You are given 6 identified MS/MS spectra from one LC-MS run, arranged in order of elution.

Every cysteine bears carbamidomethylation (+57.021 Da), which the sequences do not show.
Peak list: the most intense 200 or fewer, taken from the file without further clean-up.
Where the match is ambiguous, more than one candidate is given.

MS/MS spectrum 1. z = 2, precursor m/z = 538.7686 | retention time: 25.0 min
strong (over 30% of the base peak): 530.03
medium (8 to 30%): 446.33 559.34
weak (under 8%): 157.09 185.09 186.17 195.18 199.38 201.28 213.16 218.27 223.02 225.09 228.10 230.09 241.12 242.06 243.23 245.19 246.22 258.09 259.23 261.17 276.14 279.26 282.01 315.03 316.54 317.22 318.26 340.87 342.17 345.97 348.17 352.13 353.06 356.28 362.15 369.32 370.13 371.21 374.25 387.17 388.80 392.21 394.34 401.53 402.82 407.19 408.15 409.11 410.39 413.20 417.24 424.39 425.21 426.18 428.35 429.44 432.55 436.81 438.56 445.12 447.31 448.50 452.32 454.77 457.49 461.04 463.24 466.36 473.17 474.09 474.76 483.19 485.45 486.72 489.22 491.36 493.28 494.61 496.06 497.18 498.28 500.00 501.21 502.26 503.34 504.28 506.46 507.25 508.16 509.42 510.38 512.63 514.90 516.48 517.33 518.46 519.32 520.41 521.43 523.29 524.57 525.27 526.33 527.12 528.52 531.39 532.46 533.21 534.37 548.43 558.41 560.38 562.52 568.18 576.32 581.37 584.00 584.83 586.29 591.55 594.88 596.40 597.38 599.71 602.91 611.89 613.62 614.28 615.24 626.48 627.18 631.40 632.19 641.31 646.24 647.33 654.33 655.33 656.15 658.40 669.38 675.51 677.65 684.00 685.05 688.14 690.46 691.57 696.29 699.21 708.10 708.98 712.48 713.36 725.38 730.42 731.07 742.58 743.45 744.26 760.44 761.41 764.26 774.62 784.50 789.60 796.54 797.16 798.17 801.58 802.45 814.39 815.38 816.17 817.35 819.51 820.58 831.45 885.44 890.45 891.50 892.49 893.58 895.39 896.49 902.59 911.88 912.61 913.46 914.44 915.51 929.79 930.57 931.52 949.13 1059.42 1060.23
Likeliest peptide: QEEMLEAVK
ID confidence: very high, 99%
Annotated peaks:
mz,ion
317.22,y3
370.13,b3-NH3
371.21,b3-NH3 M+1
446.33,y4
447.31,y4 M+1
501.21,b4-NH3
502.26,b4-NH3 M+1
530.03,p-H2O++
559.34,y5
560.38,y5 M+1
614.28,b5-NH3
615.24,b5-NH3 M+1
690.46,y6
691.57,y6 M+1
814.39,b7-NH3
815.38,b7-NH3 M+1
819.51,y7
820.58,y7 M+1
913.46,b8-NH3
914.44,b8-NH3 M+1

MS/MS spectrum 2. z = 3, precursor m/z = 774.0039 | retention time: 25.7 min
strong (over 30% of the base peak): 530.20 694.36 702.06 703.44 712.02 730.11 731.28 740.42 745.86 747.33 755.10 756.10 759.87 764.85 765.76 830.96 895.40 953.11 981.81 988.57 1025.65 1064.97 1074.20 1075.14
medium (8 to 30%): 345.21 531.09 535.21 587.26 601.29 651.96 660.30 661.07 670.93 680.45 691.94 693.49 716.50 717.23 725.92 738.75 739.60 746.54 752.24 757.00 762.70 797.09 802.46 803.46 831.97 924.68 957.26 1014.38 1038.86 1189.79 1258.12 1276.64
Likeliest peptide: MRGEGDAGEEDEEIAAEDAAVR
ID confidence: very high, 99%
Annotated peaks:
mz,ion
345.21,y3 or b3
587.26,y11++
660.30,y6
703.44,b13++
717.23,b7
731.28,y7
759.87,b14++
802.46,y8 or y15++
830.96,b16++
895.40,y17++ or b17++
953.11,b18++
988.57,y19++ or b19++
1014.38,b10-H2O
1276.64,b12

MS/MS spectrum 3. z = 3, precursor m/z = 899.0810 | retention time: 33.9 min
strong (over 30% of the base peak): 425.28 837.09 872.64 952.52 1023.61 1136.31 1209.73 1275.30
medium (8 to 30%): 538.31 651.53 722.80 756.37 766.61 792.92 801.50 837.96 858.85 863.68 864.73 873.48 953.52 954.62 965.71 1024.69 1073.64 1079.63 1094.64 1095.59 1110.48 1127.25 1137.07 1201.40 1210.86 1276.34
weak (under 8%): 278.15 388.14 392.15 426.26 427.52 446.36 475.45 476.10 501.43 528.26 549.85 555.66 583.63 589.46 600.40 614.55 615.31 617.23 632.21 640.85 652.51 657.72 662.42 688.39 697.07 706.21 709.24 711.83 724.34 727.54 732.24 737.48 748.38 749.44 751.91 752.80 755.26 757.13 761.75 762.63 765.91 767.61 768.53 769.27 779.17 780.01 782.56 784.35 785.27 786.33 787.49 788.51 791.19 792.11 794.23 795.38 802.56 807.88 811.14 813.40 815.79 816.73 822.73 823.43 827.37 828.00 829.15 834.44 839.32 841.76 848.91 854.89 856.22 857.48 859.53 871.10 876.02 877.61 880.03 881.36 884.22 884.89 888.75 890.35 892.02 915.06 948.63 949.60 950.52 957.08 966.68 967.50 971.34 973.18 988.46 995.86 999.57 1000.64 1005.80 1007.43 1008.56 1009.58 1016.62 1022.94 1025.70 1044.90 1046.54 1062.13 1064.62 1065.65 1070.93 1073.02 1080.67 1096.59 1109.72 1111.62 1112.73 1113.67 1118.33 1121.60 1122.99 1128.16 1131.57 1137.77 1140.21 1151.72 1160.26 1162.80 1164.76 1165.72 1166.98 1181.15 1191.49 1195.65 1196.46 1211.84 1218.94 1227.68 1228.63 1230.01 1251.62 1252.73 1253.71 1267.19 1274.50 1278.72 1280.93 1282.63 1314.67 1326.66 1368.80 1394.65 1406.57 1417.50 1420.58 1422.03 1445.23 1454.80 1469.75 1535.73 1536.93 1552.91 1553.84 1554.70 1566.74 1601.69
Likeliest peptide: YPDCQVHVLDSESAAAGEDLLFMK
ID confidence: very high, 99%
Annotated peaks:
mz,ion
278.15,y2
425.28,y3
426.26,y3 M+1
538.31,y4
651.53,y5
652.51,y5 M+1
722.80,b12++
766.61,y6
767.61,y6 M+1
801.50,b14++
837.09,b15++
863.68,b16-H2O++
872.64,b16++
952.52,y8
953.52,y8 M+1
965.71,b18++
999.57,b8
1023.61,y9
1024.69,y9 M+1
1079.63,b20++
1094.64,y10
1127.25,b21-H2O++
1136.31,b21++
1165.72,y11
1209.73,b22++
1227.68,b10
1228.63,b10 M+1
1252.73,y12
1253.71,y12 M+1
1275.30,b23++
1314.67,b11
1601.69,b14

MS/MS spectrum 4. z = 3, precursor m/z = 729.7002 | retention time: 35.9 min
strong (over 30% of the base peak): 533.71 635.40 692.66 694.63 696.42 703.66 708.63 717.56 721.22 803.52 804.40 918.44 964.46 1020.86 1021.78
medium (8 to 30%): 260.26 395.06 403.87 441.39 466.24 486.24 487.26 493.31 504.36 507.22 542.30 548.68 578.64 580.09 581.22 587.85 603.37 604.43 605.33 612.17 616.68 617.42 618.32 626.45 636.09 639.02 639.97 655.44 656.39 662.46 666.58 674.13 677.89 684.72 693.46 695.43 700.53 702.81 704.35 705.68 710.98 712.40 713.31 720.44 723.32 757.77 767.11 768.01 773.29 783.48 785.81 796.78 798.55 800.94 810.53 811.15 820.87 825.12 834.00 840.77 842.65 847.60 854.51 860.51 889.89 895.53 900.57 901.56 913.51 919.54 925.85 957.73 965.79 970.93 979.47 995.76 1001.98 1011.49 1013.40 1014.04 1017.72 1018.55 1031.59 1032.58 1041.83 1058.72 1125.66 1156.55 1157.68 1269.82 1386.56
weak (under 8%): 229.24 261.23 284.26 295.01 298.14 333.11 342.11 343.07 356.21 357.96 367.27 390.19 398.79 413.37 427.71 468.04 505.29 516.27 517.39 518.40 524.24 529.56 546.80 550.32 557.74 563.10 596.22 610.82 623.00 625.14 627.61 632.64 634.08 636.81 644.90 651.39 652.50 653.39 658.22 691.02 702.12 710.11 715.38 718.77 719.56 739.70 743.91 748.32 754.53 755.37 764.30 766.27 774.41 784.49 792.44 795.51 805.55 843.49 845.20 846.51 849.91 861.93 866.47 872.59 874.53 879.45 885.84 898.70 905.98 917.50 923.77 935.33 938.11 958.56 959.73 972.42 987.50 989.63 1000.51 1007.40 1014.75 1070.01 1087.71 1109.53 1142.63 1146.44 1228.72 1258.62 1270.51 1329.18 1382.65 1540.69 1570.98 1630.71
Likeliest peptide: AILEDIQNCVLDGELDEIK
ID confidence: very high, 99%
Annotated peaks:
mz,ion
260.26,y2
487.26,y4-NH3
504.36,y4
505.29,y4 M+1
542.30,b5
617.42,y5
635.40,b11++
655.44,b6
656.39,b6 M+1
692.66,b12++
702.81,y12++
721.22,b13++
767.11,y13++
783.48,b7
784.49,b7 M+1
803.52,y7
842.65,b15++
918.44,y8
964.46,b17++
1001.98,y17++
1020.86,b18++
1031.59,y9
1032.58,y9 M+1
1058.72,y18++
1156.55,b10
1157.68,b10 M+1

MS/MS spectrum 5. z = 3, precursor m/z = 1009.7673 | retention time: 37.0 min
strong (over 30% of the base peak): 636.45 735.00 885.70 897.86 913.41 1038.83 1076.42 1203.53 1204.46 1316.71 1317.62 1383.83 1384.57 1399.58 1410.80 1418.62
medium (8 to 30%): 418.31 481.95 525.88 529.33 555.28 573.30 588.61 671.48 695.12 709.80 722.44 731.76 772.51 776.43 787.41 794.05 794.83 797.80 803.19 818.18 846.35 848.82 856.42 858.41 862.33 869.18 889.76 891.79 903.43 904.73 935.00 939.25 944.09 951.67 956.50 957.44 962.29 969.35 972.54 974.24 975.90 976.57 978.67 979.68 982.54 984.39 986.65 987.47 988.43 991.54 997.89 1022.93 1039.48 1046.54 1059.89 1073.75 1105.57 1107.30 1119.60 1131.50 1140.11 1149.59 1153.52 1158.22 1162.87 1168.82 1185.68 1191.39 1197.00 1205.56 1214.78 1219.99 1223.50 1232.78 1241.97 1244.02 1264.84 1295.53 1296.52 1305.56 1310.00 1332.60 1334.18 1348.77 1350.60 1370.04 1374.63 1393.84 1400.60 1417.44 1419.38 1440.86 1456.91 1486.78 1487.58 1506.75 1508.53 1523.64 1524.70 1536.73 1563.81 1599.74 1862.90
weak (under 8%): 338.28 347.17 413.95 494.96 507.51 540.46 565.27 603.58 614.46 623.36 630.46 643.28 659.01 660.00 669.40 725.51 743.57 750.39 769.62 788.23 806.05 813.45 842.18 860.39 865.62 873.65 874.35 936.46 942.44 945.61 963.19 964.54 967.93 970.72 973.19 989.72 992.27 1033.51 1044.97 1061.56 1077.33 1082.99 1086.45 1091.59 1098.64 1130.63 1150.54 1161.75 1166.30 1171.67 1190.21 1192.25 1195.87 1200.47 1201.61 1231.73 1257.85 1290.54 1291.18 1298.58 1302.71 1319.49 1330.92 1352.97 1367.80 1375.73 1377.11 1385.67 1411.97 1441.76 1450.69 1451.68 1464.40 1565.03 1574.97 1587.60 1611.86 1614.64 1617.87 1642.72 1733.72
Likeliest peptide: YGFDCETCAVLTSIDEQSSDIAM(+15.99)GVDK
ID confidence: very high, 99%
Annotated peaks:
mz,ion
418.31,y4
565.27,y5
636.45,y6
643.28,b5
772.51,b6
806.05,y15++
873.65,b7
913.41,y17++
951.67,y9
1033.51,b8
1038.83,y10 or b18++
1140.11,b20++
1185.68,b10-H2O
1197.00,b21++
1203.53,b10
1204.46,b10 M+1
1295.53,y12
1296.52,y12 M+1
1316.71,b11
1317.62,b11 M+1
1330.92,y24++
1334.18,b24++
1383.83,b25++
1399.58,b12-H2O
1400.60,b12-H2O M+1
1410.80,y13
1411.97,y13 M+1
1523.64,y14
1617.87,b14

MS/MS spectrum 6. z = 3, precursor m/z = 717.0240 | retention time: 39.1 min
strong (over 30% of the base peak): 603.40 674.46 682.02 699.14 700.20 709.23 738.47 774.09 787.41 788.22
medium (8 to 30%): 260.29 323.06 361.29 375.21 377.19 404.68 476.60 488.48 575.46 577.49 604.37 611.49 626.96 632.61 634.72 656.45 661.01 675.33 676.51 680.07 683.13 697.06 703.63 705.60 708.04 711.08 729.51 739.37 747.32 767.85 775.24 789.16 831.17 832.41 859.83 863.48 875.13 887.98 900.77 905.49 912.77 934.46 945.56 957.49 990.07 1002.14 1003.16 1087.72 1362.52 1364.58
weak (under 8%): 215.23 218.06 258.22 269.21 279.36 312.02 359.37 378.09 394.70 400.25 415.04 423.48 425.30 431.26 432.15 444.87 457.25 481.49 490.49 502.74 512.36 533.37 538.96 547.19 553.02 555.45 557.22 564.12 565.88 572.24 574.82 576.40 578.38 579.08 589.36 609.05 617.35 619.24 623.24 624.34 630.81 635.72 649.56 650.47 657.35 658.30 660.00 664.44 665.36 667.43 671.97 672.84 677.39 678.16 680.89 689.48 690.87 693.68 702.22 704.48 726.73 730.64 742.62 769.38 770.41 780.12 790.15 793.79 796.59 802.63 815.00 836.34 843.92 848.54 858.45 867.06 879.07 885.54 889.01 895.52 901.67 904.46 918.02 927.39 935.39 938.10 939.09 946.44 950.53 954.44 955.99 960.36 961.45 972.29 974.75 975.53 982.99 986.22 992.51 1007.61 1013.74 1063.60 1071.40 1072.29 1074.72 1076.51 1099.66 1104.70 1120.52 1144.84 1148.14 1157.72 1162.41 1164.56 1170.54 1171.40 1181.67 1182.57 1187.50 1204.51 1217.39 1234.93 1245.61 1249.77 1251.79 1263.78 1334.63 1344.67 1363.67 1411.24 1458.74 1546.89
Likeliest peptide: SADETAVIM(+15.99)ADELIADLDLK
ID confidence: very high, 99%
Annotated peaks:
mz,ion
260.29,y2
375.21,y3
488.48,y4
575.46,b6
576.40,b6 M+1
603.40,y5
604.37,y5 M+1
656.45,y6-H2O or b7-H2O
674.46,y6
675.33,y6 M+1
682.02,y12++ or b13++
711.08,p-H2O+++
729.51,b14-H2O++ or y13-H2O++
738.47,y13++ or b14++
774.09,b15++
787.41,y7 or b8
887.98,b17++
900.77,y8
901.67,y8 M+1
934.46,b9
935.39,b9 M+1
945.56,b18++
1002.14,b19++
1120.52,b11
1362.52,b13 or y12
1546.89,b15

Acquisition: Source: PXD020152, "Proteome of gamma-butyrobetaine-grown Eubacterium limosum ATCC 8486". The sample comes from Eubacterium limosum. Conditions of this sample: strain: ATCC 8486; genome: CP019962.1; material: cells; treatment: gamma-butyrobetaine as growth substrate; dose: 50 mM; medium: defined anaerobic low salt medium. The digesting enzyme was trypsin. MS/MS acquired on Orbitrap Fusion. Low-resolution MS/MS; allow 0.5 m/z on fragment masses.